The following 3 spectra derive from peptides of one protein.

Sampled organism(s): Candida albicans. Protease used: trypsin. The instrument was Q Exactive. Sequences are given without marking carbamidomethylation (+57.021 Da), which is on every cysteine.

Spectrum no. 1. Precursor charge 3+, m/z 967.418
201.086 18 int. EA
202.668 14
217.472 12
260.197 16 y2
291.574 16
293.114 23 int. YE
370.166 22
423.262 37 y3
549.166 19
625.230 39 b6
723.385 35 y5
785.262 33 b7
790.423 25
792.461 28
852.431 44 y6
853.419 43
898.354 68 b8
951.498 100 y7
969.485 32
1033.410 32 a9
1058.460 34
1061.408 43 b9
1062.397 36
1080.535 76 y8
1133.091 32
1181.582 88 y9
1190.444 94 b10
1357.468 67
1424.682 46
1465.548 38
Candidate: NNSGHDCIYEAESGGQTEVENWYLK [0.99]

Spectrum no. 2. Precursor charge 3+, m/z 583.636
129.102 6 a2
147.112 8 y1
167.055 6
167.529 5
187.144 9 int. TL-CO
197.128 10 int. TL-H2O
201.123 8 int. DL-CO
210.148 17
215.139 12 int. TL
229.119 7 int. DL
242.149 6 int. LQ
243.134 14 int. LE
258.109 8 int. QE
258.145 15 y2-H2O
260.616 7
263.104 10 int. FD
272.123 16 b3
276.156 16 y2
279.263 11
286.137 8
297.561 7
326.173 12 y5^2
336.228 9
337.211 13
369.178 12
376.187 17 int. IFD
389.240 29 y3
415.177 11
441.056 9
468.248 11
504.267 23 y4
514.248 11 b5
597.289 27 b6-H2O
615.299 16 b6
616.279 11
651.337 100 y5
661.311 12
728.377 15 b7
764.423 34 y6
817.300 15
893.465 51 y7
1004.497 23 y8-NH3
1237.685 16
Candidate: VGDLETLQEIFDLEK [0.99]

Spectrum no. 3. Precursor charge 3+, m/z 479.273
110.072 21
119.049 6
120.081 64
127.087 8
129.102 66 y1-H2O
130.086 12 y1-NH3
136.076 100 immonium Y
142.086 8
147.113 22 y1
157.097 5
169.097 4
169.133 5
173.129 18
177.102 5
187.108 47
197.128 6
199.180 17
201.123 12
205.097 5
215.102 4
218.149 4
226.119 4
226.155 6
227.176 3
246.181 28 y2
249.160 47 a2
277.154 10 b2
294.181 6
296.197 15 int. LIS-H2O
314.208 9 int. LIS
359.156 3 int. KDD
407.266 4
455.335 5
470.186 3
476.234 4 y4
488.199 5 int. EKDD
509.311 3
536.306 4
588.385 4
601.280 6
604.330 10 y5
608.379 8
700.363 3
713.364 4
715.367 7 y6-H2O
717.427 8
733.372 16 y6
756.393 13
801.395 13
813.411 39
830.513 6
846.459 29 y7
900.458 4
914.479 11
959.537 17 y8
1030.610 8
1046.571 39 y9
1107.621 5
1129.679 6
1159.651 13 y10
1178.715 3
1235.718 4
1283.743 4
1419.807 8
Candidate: YLISLLEKDDVK [0.99]

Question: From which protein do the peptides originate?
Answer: Uncharacterized protein (CAALFM_C704140CA, A0A1D8PRI6).

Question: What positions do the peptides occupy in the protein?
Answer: VGDLETLQEIFDLEK (21-35), YLISLLEKDDVK (69-80), NNSGHDCIYEAESGGQTEVENWYLK (121-145).

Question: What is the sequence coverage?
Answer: 25%, that is 52 of 212 residues.